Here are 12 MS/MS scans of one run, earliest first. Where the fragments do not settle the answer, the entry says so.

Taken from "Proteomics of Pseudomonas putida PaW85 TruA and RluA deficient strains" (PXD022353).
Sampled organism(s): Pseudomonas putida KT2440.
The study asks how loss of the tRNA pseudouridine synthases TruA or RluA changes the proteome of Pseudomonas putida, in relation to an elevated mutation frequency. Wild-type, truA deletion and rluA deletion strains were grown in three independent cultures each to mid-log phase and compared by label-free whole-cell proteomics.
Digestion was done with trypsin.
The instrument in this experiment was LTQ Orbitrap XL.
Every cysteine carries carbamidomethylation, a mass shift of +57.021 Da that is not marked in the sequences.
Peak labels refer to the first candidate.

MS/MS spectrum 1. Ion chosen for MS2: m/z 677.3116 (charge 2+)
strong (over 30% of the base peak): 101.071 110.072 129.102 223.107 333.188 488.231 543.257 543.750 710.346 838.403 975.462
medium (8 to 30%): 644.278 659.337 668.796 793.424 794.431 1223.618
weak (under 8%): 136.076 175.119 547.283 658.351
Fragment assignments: 175.12 -> y(1), 333.19 -> y(3), 547.28 -> y(5), 710.35 -> y(6), 838.40 -> y(7), 975.46 -> y(8), 488.23 -> y(8)++, 644.28 -> b(5), 543.26 -> y(9)-H2O++, 543.75 -> y(9)-NH3++, 223.11 -> a(2), 668.80 -> precursor-NH3++, 101.07 -> Q immonium, 110.07 -> H immonium, 136.08 -> Y immonium
Best hit: SYQHQYVDGTR
Probability correct: 99%
Other candidates: none in contention
Chemical formula: C58H84N18O20
Taxon: Pseudomonas putida
Precursor neutral mass: 1352.609 Da

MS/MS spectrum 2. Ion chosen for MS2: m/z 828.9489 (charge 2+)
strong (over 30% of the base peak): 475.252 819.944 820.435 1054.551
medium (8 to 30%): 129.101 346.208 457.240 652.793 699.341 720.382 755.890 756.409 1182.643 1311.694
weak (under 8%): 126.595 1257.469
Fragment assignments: 346.21 -> y(3), 475.25 -> y(4), 699.34 -> b(6), 1054.55 -> b(9), 1182.64 -> b(10), 1311.69 -> b(11), 720.38 -> b(12)++, 755.89 -> b(13)++, 129.10 -> y(1)-H2O, 457.24 -> y(4)-H2O, 819.94 -> precursor-H2O++, 820.44 -> precursor-NH3++
Best hit: IRGEQDELLKEQAK
Probability correct: 90%
Other candidates: none in contention
Chemical formula: C70H121N21O25
Taxon: Pseudomonas putida
Precursor neutral mass: 1655.883 Da

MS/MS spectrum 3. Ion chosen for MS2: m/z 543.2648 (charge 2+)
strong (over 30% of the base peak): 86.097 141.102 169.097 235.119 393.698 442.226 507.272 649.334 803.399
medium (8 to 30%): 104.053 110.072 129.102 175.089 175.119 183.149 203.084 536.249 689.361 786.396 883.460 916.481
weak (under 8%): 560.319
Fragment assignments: 175.12 -> y(1), 536.25 -> y(4), 649.33 -> y(5), 786.40 -> y(6), 393.70 -> y(6)++, 442.23 -> y(7)++, 203.08 -> b(2), 175.09 -> a(2), 141.10 -> int AP-CO, 169.10 -> int AP, 235.12 -> int PH, 86.10 -> L/I immonium, 104.05 -> M immonium, 110.07 -> H immonium
Best hit: MAPHIETMR
Probability correct: 99%
Other candidates: none in contention
Chemical formula: C45H76N14O13S2
Taxon: Pseudomonas putida
Precursor neutral mass: 1084.515 Da

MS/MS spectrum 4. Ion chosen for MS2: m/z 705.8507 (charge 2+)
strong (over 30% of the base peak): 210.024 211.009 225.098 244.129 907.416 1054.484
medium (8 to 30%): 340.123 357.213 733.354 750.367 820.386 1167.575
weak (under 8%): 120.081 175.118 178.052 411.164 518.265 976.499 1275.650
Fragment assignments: 175.12 -> y(1), 518.27 -> y(5), 733.35 -> y(7), 820.39 -> y(8), 907.42 -> y(9), 1054.48 -> y(10), 1167.58 -> y(11), 244.13 -> b(3), 357.21 -> b(4), 120.08 -> F immonium
Best hit: SGVLFSSSQGQASR
Probability correct: 99%
Other candidates: none in contention
Chemical formula: C58H95N19O22
Taxon: Pseudomonas putida
Precursor neutral mass: 1409.687 Da

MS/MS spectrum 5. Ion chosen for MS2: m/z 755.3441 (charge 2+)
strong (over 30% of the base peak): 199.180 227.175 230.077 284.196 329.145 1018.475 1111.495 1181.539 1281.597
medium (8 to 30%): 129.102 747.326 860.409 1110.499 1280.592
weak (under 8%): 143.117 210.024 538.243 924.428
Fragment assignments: 747.33 -> y(6), 860.41 -> y(7), 1018.48 -> y(9), 1181.54 -> y(10), 230.08 -> b(2), 329.15 -> b(3)
Best hit: DNVYGTLEEDAQR
Probability correct: 90%
Other candidates: none in contention
Chemical formula: C62H96N18O26
Taxon: Pseudomonas putida
Precursor neutral mass: 1508.674 Da

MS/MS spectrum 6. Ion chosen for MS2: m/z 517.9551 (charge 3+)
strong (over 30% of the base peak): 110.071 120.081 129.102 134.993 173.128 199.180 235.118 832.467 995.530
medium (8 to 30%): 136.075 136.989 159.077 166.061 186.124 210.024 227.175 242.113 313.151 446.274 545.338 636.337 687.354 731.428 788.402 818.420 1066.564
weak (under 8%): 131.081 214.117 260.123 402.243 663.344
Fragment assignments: 446.27 -> y(4), 545.34 -> y(5), 731.43 -> y(6), 832.47 -> y(7), 995.53 -> y(8), 1066.56 -> y(9), 663.34 -> y(12)++, 227.18 -> b(2), 129.10 -> y(1)-H2O, 199.18 -> a(2), 242.11 -> int SAT-H2O, 260.12 -> int SAT, 136.08 -> Y immonium
Best hit: LISATAYTWVNGKK
Probability correct: 99%
Other candidates: none in contention
Chemical formula: C72H114N18O20
Taxon: Pseudomonas putida
Precursor neutral mass: 1550.843 Da

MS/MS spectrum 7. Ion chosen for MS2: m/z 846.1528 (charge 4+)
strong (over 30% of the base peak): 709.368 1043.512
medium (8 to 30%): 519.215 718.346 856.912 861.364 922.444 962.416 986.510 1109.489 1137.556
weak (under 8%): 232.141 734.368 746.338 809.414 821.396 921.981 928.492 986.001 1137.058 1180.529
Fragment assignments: 232.14 -> y(2), 519.22 -> y(5), 746.34 -> y(7), 861.36 -> y(8), 962.42 -> y(9), 1109.49 -> y(10), 1180.53 -> y(11), 718.35 -> b(6), 928.49 -> b(8), 1043.51 -> b(9), 809.41 -> b(15)++, 921.98 -> b(18)++, 986.00 -> b(19)++, 1137.06 -> b(22)++, 986.51 -> b(19)++ isotope, 1137.56 -> b(22)++ isotope
Best hit: FRGEVEPIDPVAGHIPGAQCAAFTDNLGDDGR
Probability correct: 90%
Other candidates: none in contention
Chemical formula: C145H221N43O49S
Taxon: Pseudomonas putida
Precursor neutral mass: 3380.582 Da

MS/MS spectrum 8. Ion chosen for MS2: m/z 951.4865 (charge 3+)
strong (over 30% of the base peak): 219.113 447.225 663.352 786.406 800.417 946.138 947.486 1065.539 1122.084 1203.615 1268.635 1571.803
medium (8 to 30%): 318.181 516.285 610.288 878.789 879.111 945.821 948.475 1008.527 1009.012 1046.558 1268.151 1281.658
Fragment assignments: 516.29 -> y(4), 663.35 -> y(5), 800.42 -> y(6), 947.49 -> y(7), 1046.56 -> y(8), 1571.80 -> y(13), 786.41 -> y(13)++, 1008.53 -> y(17)++, 1065.54 -> y(18)++, 1122.08 -> y(19)++, 1203.62 -> y(20)++, 1268.15 -> y(21)++, 878.79 -> y(22)+++, 219.11 -> b(2), 318.18 -> b(3), 447.23 -> b(4), 610.29 -> b(5), 1281.66 -> b(11), 945.82 -> precursor-NH3+++
Best hit: AFVEYLNTNKTPVNSQVFHFNVQR
Probability correct: 99%
Other candidates: none in contention
Chemical formula: C130H194N36O37
Taxon: Pseudomonas putida
Precursor neutral mass: 2851.438 Da

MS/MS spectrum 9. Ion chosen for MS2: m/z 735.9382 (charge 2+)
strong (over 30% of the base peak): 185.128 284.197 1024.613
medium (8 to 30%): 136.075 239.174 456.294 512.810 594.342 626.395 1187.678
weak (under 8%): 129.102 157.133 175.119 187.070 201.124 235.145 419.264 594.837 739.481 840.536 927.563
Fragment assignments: 175.12 -> y(1), 456.29 -> y(4), 626.40 -> y(6), 739.48 -> y(7), 840.54 -> y(8), 927.56 -> y(9), 1024.61 -> y(10), 512.81 -> y(10)++, 1187.68 -> y(11), 594.34 -> y(11)++, 185.13 -> b(2), 284.20 -> b(3), 157.13 -> a(2), 136.08 -> Y immonium
Best hit: LAVYPSTLGLPALR
Probability correct: 50%
Other candidates: LAVYPSTIGLPALR [50%]
Mass alone cannot separate the I and L versions.
Precursor neutral mass: 1469.862 Da

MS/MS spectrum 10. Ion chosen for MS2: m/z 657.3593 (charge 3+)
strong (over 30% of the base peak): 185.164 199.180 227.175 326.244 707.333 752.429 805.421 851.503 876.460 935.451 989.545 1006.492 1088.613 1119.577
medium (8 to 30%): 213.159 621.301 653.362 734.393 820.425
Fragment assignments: 707.33 -> y(6), 820.43 -> y(7), 935.45 -> y(8), 1006.49 -> y(9), 1119.58 -> y(10), 213.16 -> b(2), 653.36 -> b(7), 752.43 -> b(8), 851.50 -> b(9), 185.16 -> a(2)
Best hit: LVGPTGQVVLADINDSMLK
Probability correct: 90%
Other candidates: none in contention
Chemical formula: C86H148N22O28S
Taxon: Pseudomonas putida
Precursor neutral mass: 1969.056 Da
Likely also present: LLVLAALNLCSK (2+), giving 227.18 -> b(2), 326.24 -> b(3), 621.30 -> y(5), 805.42 -> y(7), 876.46 -> y(8), 989.55 -> y(9), 1088.61 -> y(10)

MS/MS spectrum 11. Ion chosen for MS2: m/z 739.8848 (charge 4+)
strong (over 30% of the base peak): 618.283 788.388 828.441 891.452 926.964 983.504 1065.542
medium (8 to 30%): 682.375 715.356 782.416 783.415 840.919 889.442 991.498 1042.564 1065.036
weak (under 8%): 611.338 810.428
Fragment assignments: 611.34 -> y(4), 682.38 -> y(5), 783.42 -> y(13)++, 840.92 -> y(14)++, 891.45 -> y(15)++, 926.96 -> y(16)++, 983.50 -> y(17)++, 1065.04 -> y(18)++, 715.36 -> b(7), 828.44 -> b(8), 991.50 -> b(9), 810.43 -> b(8)-H2O, 1065.54 -> y(18)++ isotope
Best hit: LAKDADTIYLATDLDREGEAIAWHLR
Probability correct: 90%
Other candidates: none in contention
Chemical formula: C131H206N36O42
Taxon: Pseudomonas putida
Precursor neutral mass: 2955.510 Da

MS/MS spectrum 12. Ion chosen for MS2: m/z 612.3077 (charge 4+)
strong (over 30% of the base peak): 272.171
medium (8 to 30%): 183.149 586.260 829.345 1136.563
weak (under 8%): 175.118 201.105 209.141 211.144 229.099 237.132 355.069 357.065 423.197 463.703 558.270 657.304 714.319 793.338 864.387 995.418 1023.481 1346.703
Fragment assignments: 175.12 -> y(1), 272.17 -> y(2), 237.13 -> b(2), 423.20 -> b(4), 586.26 -> b(5), 714.32 -> b(7), 829.35 -> b(8), 463.70 -> b(9)++, 209.14 -> a(2), 183.15 -> int PI-CO, 211.14 -> int PI
Best hit: HVDAYAGDPILSLMETFKADPR
Probability correct: 90%
Other candidates: none in contention
Chemical formula: C109H168N28O34S
Taxon: Pseudomonas putida
Precursor neutral mass: 2445.202 Da